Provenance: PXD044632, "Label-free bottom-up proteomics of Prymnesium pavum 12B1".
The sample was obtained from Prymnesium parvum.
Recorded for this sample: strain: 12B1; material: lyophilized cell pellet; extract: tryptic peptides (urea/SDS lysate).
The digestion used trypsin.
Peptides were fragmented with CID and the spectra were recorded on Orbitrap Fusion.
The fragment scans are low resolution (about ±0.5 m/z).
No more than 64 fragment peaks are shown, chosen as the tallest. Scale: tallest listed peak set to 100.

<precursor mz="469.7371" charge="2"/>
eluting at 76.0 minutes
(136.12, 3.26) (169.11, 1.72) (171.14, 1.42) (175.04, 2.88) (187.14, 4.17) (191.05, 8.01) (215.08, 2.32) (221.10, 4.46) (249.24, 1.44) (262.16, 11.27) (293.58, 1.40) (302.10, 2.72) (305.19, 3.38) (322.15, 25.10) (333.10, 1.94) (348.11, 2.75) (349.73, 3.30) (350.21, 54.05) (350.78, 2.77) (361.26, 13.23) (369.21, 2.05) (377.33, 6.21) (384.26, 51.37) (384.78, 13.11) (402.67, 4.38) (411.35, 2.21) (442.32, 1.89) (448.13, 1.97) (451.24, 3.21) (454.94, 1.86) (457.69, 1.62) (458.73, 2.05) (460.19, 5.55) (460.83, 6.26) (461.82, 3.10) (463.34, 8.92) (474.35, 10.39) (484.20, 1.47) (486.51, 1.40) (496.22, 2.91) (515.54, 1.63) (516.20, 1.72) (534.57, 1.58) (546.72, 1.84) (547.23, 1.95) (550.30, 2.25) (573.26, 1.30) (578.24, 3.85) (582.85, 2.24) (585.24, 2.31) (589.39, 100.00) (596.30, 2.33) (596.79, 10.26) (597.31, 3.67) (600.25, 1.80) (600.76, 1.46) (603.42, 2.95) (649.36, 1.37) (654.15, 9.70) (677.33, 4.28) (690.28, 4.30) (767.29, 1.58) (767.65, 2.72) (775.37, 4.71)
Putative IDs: {"YWDLVSR": "99%"}
Calculated monoisotopic mass: 937.4658 Da
Precursor mass error: -6.5 ppm
Explained intensity: 52%
Bond coverage: 6 of 6
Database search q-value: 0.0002
Precursor neutral mass: 937.460 Da
Fragment ions:
175.04	y1
262.16	y2
322.15	a2
350.21	b2
361.26	y3
460.83	p-H2O++
474.35	y4
550.30	a4
578.24	b4
589.39	y5
677.33	b5
775.37	y6